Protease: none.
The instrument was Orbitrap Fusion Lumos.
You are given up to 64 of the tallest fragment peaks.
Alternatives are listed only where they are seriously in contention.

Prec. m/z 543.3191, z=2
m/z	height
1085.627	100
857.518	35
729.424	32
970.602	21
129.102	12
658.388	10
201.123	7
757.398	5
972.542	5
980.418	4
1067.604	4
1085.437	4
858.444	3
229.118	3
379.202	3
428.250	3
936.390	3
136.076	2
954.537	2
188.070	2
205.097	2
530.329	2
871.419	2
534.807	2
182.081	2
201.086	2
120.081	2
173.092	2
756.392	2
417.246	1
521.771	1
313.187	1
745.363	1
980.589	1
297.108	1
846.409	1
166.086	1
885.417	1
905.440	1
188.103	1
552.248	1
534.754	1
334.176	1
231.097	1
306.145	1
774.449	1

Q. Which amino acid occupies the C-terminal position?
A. L/I, leucine or isoleucine.

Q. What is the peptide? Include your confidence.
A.
#1 DLKAQLREL (very strong)

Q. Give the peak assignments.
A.
- 1085.63: prec
- 857.52: y7
- 729.42: y6
- 970.60: y8
- 658.39: y5
- 201.12: a2
- 229.12: b2
- 428.25: b4
- 954.54: b8
- 530.33: y4
- 534.81: prec-NH3²⁺
- 417.25: y3
- 313.19: int(AQL)

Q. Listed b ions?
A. b2, b4 and b8.

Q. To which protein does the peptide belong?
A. Small ribosomal subunit protein eS7 (RPS7, P62081), residues 35 to 43.

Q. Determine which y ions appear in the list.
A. y3, y4, y5, y6, y7 and y8.

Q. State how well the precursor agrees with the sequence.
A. The error is -0.4 ppm, given a calculated m/z of 543.3193.